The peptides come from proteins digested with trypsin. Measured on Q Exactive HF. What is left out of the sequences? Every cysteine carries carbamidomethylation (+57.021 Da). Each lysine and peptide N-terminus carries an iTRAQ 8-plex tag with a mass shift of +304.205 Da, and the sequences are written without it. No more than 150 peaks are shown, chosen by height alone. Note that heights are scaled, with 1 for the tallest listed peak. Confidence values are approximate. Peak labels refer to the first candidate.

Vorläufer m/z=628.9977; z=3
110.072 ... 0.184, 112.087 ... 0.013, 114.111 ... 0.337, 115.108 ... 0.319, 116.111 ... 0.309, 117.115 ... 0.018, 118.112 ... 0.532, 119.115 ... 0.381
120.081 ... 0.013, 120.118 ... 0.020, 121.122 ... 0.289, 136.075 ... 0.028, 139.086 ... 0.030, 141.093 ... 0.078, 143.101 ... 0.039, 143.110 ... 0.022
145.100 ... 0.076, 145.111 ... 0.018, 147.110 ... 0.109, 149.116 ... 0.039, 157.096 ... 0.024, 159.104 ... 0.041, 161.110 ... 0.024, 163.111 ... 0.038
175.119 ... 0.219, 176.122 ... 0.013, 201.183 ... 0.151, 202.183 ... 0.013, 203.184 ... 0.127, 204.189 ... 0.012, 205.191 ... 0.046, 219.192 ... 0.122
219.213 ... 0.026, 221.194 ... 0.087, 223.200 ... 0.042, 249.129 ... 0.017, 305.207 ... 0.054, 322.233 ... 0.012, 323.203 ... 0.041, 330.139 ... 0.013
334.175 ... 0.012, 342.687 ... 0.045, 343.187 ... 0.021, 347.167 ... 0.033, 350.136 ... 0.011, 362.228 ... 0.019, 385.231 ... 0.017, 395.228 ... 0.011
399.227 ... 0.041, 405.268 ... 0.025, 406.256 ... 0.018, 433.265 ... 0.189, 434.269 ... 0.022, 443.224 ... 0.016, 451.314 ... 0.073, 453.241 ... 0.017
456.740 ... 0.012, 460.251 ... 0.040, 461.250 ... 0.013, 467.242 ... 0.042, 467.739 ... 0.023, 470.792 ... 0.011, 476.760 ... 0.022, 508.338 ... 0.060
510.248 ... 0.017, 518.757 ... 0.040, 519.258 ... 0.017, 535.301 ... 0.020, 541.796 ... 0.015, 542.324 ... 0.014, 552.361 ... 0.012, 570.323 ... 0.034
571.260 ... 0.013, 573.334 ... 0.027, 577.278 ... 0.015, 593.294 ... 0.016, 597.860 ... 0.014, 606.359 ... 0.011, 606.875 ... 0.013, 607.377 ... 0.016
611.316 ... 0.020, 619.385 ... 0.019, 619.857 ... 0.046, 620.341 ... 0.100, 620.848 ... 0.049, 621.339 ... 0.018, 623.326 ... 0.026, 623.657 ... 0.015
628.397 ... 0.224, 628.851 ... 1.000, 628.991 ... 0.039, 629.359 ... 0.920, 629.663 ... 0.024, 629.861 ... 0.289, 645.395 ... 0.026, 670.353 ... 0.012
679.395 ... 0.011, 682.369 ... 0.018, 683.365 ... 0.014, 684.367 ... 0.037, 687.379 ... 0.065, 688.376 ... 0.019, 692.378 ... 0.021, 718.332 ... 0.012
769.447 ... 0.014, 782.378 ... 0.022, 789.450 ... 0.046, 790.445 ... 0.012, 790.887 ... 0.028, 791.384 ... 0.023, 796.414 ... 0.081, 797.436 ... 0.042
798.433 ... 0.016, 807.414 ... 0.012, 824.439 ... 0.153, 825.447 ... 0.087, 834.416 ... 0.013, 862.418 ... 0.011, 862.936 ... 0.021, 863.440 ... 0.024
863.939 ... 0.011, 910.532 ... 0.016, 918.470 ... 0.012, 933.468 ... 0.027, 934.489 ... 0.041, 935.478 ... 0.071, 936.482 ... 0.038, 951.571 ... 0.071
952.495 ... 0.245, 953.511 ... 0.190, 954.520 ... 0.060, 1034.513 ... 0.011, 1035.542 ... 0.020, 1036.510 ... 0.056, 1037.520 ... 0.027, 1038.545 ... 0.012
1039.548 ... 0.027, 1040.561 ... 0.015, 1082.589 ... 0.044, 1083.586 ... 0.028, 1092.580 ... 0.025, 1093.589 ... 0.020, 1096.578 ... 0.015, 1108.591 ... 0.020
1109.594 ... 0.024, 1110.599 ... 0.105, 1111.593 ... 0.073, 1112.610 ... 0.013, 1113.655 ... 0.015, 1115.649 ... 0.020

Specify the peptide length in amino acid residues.
Number of residues: 11.

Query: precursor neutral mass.
Using (m/z − 1.00728) × 3, the mass is 1883.971 Da.

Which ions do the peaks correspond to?
ion	m/z
y1 +K	451.314
y2 +G	508.338
y3 +H	645.395
y3²⁺	323.203
y5 +GS	789.450
y5²⁺	395.228
y6²⁺ +Y	476.760
b1 +T	406.256
b2 +E	535.301
b3 +F	682.369
b4 +N	796.414
b5 +H	933.468
b5²⁺	467.242
b7²⁺ +YG	577.278
y6-NH3	935.478
parent-NH3³⁺	623.326
imm. H	110.072
imm. Y	136.075
tag reporter	114.111
tag reporter	115.108
tag reporter	116.111
tag reporter	117.115
tag reporter	118.112
tag reporter	119.115
tag reporter	120.118
tag reporter	121.122
parent-NH3³⁺ M+1	623.657
y6-NH3 M+1	936.482

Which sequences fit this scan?
TEFNHYGSHGK, 99%

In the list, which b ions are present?
b1, b2, b3, b4, b5 and b7.

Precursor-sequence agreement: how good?
The theoretical m/z is 628.9986, which gives an error of -1.4 ppm.

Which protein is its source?
Hemocyanin subunit L2 (C7M84_018727, A0A3R7NPL9), residues 624 to 634; the same sequence is also encoded elsewhere (other genes: 7).

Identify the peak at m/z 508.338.
What appears at m/z 508.338 is y2, namely the last 2 residues (GK), charge 1+.